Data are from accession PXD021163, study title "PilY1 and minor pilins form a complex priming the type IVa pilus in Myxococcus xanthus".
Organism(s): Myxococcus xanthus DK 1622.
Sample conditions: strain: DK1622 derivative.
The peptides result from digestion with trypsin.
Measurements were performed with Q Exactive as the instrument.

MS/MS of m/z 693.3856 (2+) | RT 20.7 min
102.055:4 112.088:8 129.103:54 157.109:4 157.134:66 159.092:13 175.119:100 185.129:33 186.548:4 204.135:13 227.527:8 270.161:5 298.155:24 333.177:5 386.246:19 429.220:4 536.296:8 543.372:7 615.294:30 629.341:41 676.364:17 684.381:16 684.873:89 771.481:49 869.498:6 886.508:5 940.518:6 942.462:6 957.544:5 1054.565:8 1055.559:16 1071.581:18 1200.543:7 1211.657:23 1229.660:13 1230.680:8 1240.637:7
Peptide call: KWNADVEVIRR [99%]
Modified residues: none | Chemical formula: C61H100N20O17 | Calculated mass: 1384.7575 Da | Precursor error: -0.6 ppm | Matched intensity: 69% | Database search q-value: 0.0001 | Protein: SGNH/GDSL hydrolase family protein (MXAN_0133, Q1DG08) | Protein positions: 83-93
Assignments: 175.119: y1 | 684.873: precursor-NH3++ | 771.481: y6 | 629.341: y10++ | 615.294: b5 | 298.155: b2-NH3 | 1211.657: b10 | 386.246: y6++ | 1071.581: y9 | 1055.559: b9 | 684.381: precursor-H2O++ | 159.092: imm W | 112.088: imm R-NH3 | 1054.565: y9-NH3 | 536.296: y9++ | 1240.637: y10-NH3 | 543.372: y4 | 869.498: y7-NH3 | 942.462: b8 | 940.518: y8-NH3 | 957.544: y8 | 886.508: y7 | 429.220: b3 | 102.055: imm E | 157.109: y1-H2O